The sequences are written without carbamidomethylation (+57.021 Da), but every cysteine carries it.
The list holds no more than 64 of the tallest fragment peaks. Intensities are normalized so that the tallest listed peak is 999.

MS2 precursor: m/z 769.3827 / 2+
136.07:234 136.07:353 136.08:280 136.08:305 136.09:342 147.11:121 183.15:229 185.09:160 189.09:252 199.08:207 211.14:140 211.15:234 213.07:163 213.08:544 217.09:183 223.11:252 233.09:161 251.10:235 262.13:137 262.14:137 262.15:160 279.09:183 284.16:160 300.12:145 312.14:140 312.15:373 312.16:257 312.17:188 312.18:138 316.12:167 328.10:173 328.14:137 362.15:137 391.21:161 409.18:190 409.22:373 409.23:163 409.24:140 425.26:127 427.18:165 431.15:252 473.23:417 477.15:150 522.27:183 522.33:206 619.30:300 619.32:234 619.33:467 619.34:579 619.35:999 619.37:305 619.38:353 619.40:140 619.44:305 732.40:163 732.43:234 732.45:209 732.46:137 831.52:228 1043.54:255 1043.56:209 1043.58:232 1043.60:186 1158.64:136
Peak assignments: {"y5": 619.34, "internal PDV": 312.15, "y3": 409.22, "immonium Y": 136.08, "a2": 189.09, "y6": 732.43, "y9": 1043.58, "y7": 831.52, "b2-H2O": 199.08, "b2": 217.09, "y3-H2O": 391.21, "b4-H2O": 477.15, "y2": 262.14, "b3-H2O": 362.15, "y10": 1158.64, "y1": 147.11}
Shortlist:
1) ESYDPDVIPLFDK | 99%
Mods: none; Molecular formula: C71H104N14O24; Precursor mass error: +10.4 ppm; Backbone bonds with an ion: 9 of 12; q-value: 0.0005; Observed mass: 1536.751 Da; Residues whose order the peaks leave open: E1-S2, P5-D6, P9-L10

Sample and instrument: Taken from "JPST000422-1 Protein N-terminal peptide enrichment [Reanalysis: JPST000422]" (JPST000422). The protease used was trypsin. Run on Orbitrap Fusion Lumos.